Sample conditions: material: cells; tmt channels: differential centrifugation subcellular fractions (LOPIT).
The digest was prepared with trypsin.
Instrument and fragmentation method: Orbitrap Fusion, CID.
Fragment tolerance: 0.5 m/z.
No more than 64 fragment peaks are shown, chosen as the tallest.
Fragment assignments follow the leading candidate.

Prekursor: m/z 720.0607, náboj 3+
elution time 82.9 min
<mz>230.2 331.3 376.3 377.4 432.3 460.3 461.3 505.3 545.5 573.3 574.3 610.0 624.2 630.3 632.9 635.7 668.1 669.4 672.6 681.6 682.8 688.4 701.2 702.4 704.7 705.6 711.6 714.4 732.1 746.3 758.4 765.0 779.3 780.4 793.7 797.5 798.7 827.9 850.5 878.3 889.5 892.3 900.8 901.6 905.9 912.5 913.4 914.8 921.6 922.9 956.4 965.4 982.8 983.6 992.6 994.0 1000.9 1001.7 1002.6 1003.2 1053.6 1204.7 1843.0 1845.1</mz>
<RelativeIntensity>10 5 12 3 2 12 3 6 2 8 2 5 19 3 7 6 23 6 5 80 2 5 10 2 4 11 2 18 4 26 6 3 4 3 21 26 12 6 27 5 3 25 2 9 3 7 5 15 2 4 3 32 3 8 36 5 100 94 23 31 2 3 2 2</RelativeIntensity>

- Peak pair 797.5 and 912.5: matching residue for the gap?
  Between the peaks lies a gap of 115.0, matching aspartate (D), for which the residue mass is 115.0.

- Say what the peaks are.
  {"331.3": "b1", "376.3": "y1", "377.4": "y1 iso1", "432.3": "a2", "460.3": "b2", "461.3": "b2 iso1", "505.3": "y2", "545.5": "a3", "573.3": "b3", "574.3": "b3 iso1", "624.2": "b7++", "630.3": "b4", "635.7": "y6++", "681.6": "b8++", "701.2": "y7++", "714.4": "precursor-H2O+++", "746.3": "b9++", "758.4": "b5", "765.0": "y8++", "793.7": "y9++", "797.5": "y4", "889.5": "b6", "892.3": "b11++", "912.5": "y5", "913.4": "y5 iso1", "914.8": "y11++"}

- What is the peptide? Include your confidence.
    [+229.1629]-TELGQMK[+229.1629]DEYEK[+229.1629], 99%